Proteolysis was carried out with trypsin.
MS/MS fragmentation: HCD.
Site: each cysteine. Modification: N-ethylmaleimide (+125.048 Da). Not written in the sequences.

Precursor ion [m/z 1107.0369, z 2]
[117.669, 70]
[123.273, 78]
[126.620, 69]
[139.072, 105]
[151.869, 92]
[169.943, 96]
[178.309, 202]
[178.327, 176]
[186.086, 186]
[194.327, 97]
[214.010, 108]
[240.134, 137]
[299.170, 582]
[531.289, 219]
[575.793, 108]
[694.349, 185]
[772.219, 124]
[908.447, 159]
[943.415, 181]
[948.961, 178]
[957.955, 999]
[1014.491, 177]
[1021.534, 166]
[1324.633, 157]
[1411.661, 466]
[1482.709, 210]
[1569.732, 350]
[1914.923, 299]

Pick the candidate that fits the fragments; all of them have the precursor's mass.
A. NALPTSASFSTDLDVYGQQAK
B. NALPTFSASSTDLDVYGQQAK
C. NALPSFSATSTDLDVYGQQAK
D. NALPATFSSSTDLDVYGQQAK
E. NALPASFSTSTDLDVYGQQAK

Answer: B, NALPTFSASSTDLDVYGQQAK. b and y ions matched to peaks: 10 for A, 13 for B, 10 for C, 11 for D and 10 for E.

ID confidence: 0.99
Annotation: y18++ (957.955) | b3 (299.170) | y13 (1411.661) | y15 (1569.732) | y18 (1914.923) | y5 (531.289) | y14 (1482.709) | b2 (186.086) | y6 (694.349) | y18-H2O++ (948.961) | y19++ (1014.491) | y9 (1021.534) | y8 (908.447) | y12 (1324.633)